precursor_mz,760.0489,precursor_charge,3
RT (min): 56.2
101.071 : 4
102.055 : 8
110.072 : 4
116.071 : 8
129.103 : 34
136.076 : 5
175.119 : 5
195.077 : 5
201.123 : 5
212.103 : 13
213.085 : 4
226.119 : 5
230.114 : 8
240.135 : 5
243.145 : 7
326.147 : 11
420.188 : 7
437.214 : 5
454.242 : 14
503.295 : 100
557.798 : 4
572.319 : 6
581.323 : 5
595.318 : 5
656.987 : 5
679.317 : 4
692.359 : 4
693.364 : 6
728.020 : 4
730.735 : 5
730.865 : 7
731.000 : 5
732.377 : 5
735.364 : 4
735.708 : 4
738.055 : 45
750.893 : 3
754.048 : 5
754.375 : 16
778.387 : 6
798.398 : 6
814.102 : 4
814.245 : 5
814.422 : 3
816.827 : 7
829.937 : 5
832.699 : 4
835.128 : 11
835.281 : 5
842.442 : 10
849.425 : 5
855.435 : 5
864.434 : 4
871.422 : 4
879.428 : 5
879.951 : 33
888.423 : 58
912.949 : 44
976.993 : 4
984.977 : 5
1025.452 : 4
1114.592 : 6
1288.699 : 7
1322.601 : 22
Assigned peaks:
- y(9), 1114.592
- y(9)(2+), 557.798
- y(13)(2+), 750.893
- b(4), 437.214
- b(7) +NGA, 679.317
- b(8) +V, 778.387
- b(9) +A, 849.425
- y(1)-H2O, 129.103
- y(18)-H2O(2+), 976.993
- p-H2O(3+), 754.048
- p-NH3(3+), 754.375
- imm(Q), 101.071
- imm(E), 102.055
- imm(H), 110.072
Ranked matches:
* HAVENGAVAVSEPELKEWGQK, 90%
Modifications: none
Calculated monoisotopic mass: 2277.1390 Da
Precursor error: -6.2 ppm
Bond coverage: 5 of 20
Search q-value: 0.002

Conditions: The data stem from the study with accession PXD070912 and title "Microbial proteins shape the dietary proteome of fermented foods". Sample conditions: material: tempeh; extract: SDS lysate, S-Trap tryptic peptides. Proteins were digested with trypsin. Acquisition: HCD on Orbitrap Exploris 480.